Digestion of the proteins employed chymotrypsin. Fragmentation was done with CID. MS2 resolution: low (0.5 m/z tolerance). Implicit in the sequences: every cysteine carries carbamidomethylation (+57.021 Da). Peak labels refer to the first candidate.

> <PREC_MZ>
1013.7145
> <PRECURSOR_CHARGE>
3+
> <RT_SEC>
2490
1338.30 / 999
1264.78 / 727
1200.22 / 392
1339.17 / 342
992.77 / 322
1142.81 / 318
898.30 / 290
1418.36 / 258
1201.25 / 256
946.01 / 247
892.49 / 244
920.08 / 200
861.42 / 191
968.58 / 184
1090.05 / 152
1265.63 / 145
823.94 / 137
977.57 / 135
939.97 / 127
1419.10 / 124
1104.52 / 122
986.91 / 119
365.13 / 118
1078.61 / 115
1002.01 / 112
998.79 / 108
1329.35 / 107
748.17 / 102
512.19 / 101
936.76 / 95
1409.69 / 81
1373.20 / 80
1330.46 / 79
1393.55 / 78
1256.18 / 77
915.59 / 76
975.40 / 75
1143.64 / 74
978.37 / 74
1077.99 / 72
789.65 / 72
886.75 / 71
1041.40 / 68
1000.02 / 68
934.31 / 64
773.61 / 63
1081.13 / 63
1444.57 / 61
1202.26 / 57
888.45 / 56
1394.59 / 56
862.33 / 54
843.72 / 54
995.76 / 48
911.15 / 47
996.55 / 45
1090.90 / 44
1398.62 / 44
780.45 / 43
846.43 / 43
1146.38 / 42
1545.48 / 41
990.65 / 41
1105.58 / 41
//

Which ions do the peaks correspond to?
365.13: y2 +CW, 512.19: y3 +M[Oxidation], 1041.40: y7, 1444.57: y10 +NEC, 1545.48: y11 +T, 823.94: y12++ +T, 888.45: y13++ +E, 968.58: y14++ +C, 1090.05: y16++ +NE, 1146.38: y17++ +I, 1398.62: y21++, 861.42: b7, 975.40: b8 +N, 1104.52: b9 +E, 1393.55: b11 +CE, 920.08: b15++, 1077.99: b17++ +CR, 1142.81: b18++ +E, 1200.22: b19++ +D, 1264.78: b20++ +E, 1338.30: b21++ +M[Oxidation], 892.49: b21+++, 1418.36: b22++ +C, 946.01: b22+++, 846.43: b14-H2O++, 862.33: b7 isotope, 1105.58: b9 isotope, 1394.59: b11 isotope

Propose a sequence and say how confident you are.
SRTCQDINECETTNECREDEM[Oxidation]CW
Match confidence: high

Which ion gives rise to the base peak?
At m/z 1338.30: b21++, corresponding to the first 21 residues (SRTCQDINECETTNECREDEM), charge 2+.

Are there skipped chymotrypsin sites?
No, none.

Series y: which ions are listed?
y2, y3, y7, y10, y11, y12, y13, y14, y16, y17 and y21.